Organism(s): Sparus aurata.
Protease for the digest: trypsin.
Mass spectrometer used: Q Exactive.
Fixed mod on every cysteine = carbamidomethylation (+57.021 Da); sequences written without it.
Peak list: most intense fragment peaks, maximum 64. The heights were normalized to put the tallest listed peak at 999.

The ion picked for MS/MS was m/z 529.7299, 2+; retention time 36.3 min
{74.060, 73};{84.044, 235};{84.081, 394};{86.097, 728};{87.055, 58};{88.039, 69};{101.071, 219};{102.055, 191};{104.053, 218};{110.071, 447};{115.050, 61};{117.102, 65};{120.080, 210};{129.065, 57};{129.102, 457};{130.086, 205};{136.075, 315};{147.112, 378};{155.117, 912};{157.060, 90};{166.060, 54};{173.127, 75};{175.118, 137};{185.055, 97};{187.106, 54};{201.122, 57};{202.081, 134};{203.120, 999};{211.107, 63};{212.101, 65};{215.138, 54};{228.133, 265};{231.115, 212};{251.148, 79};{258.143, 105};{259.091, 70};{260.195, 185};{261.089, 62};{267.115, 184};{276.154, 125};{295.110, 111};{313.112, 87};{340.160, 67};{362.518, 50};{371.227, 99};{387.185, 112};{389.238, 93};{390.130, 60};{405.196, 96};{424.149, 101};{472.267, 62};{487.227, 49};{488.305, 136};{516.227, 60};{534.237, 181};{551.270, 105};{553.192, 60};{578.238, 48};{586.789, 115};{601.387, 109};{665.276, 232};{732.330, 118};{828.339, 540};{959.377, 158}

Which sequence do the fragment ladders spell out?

The precursor at m/z 529.7299 with charge 2+ has a neutral mass of 1057.445 Da.

y series | from C-terminus | start H2O + H+ (19.018):
y1 147.112: +128.094 = K
y2 276.154: +129.042 = E
y3 405.196: +129.042 = E
y4 534.237: +129.041 = E
y5 665.276: +131.039 = M
y6 828.339: +163.063 = Y
y7 959.377: +131.038 = M
Remainder from the last y ion to MH+: 99.08 = V

This spectrum was matched to VMYMEEEK, which has a computed mass of 1057.446 Da.

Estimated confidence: 99%
What each peak is: 84.044 [imm(E-H2O)], 84.081 [imm(K-NH3)], 102.055 [imm(E)], 104.053 [imm(M)], 129.102 [y1-H2O], 130.086 [y1-NH3], 136.075 [imm(Y)], 147.112 [y1], 203.120 [a2], 231.115 [b2], 258.143 [y2-H2O], 276.154 [y2], 387.185 [y3-H2O], 390.130 [internal-MEE], 405.196 [y3], 424.149 [internal-YME], 516.227 [y4-H2O], 534.237 [y4], 553.192 [internal-YMEE], 665.276 [y5], 828.339 [y6], 959.377 [y7]